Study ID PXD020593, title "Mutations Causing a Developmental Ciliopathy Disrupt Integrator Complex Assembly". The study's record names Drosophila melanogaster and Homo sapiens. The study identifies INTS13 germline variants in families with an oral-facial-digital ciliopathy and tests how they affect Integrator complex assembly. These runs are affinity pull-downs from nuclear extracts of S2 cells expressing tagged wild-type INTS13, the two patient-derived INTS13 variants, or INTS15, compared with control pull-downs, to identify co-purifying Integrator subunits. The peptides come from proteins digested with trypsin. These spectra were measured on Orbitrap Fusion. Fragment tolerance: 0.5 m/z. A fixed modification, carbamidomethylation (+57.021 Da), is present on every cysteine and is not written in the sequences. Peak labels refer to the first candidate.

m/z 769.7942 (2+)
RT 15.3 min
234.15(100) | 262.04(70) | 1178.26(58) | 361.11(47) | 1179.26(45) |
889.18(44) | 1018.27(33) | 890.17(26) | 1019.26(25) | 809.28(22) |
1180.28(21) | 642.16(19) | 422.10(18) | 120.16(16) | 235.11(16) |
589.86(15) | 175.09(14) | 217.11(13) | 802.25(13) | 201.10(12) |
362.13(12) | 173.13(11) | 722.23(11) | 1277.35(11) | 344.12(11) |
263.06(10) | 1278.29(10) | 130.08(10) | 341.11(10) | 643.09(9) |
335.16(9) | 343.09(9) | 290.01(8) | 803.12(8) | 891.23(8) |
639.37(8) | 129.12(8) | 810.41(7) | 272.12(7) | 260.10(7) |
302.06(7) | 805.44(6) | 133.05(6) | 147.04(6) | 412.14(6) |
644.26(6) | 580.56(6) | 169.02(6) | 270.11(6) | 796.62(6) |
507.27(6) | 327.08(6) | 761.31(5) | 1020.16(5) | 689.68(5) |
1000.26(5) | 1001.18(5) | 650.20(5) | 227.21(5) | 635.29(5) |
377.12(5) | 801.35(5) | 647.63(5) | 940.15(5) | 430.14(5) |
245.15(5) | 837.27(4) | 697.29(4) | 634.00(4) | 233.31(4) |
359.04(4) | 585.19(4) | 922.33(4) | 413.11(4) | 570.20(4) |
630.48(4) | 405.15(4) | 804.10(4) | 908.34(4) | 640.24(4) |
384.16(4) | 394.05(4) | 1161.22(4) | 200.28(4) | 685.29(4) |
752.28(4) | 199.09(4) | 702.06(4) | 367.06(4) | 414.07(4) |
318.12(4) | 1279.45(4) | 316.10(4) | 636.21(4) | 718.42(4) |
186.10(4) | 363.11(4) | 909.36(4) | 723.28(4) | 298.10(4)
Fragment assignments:
| m/z | ion |
|---|---|
| 175.09 | y1 +R |
| 335.16 | y2 +C |
| 422.10 | y3 +S |
| 585.19 | y4 +Y |
| 642.16 | y5 +G |
| 802.25 | y6 +C |
| 889.18 | y7 +S |
| 1018.27 | y8 +E |
| 1178.26 | y9 +C |
| 589.86 | y9^2+ |
| 1277.35 | y10 +V |
| 262.04 | b2 +NF |
| 361.11 | b3 +V |
| 650.20 | b5 +CE |
| 318.12 | y2-NH3 |
| 405.15 | y3-NH3 |
| 1000.26 | y8-H2O |
| 245.15 | b2-NH3 |
| 343.09 | b3-H2O |
| 344.12 | b3-NH3 |
| 234.15 | a2 |
| 120.16 | imm(F) |
| 362.13 | b3 M+1 |
| 643.09 | y5 M+1 |
| 803.12 | y6 M+1 |
| 890.17 | y7 M+1 |
| 1019.26 | y8 M+1 |
| 1179.26 | y9 M+1 |
| 1278.29 | y10 M+1 |
Peptide call: NFVCESCGYSCR
P(correct): 0.99
Calculated monoisotopic mass: 1537.5748 Da; Matched intensity: 60%; Backbone bonds with an ion: 10 of 11; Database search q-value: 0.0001; Organism: Drosophila melanogaster; Neutral mass: 1537.574 Da; Residues whose order the peaks leave open: N1-F2